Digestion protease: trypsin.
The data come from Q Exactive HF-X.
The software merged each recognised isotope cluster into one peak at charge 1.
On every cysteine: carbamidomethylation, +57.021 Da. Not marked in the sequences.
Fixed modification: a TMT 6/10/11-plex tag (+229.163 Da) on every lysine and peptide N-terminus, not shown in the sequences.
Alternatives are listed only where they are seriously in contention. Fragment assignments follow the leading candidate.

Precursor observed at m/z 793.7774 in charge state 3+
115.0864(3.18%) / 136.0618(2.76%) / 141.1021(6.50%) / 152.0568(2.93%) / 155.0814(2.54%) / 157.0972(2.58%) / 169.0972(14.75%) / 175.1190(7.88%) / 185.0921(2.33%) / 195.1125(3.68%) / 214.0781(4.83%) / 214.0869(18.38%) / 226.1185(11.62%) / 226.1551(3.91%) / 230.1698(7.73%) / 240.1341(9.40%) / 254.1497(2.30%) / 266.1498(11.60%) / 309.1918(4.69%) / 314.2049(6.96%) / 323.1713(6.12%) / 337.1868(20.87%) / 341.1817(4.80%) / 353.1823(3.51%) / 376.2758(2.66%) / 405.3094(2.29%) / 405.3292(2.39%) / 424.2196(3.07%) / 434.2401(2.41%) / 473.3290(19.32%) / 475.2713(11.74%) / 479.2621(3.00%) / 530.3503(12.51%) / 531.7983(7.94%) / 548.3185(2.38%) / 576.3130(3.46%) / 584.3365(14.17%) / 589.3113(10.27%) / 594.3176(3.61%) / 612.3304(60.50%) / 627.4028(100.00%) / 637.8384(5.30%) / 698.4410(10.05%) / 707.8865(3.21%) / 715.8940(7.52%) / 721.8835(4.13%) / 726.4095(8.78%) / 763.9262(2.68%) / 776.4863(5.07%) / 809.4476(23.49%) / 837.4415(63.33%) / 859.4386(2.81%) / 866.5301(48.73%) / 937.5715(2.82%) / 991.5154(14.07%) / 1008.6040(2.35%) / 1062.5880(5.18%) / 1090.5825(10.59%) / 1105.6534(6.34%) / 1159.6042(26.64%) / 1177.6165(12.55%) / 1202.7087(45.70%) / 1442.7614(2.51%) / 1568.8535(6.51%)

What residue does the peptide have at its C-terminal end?
Lysine [K].

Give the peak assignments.
* 376.2758 = y1
* 473.3290 = y2
* 530.3503 = y3
* 627.4028 = y4
* 314.2049 = y4^2
* 698.4410 = y5
* 866.5301 = y7
* 937.5715 = y8
* 1008.6040 = y9
* 1105.6534 = y10
* 1202.7087 = y11
* 475.2713 = b3
* 612.3304 = b4
* 837.4415 = b6
* 991.5154 = b8
* 1090.5825 = b9
* 1177.6165 = b10
* 589.3113 = b10^2
* 637.8384 = b11^2
* 1442.7614 = b13
* 721.8835 = b13^2
* 594.3176 = b4-H2O
* 1159.6042 = b10-H2O
* 584.3365 = a4
* 809.4476 = a6
* 1062.5880 = a9
* 141.1021 = int(PA-CO)
* 155.0814 = int(PG)
* 157.0972 = int(GV)
* 169.0972 = int(PA)
* 185.0921 = int(SP)
* 195.1125 = int(PP)
* 226.1185 = int(PQ)
* 240.1341 = int(PAA)
* 254.1497 = int(PGV)
* 266.1498 = int(PPA)
* 323.1713 = int(PQP)
* 337.1868 = int(PPAA)
* 341.1817 = int(PGVS)
* 353.1823 = int(SPPA)
* 434.2401 = int(PPAAP)
* 479.2621 = int(PQPGV)
* 230.1698 = whole tag

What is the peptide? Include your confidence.
GSTHPQPGVSPPAAPAAPGPK, probability 0.99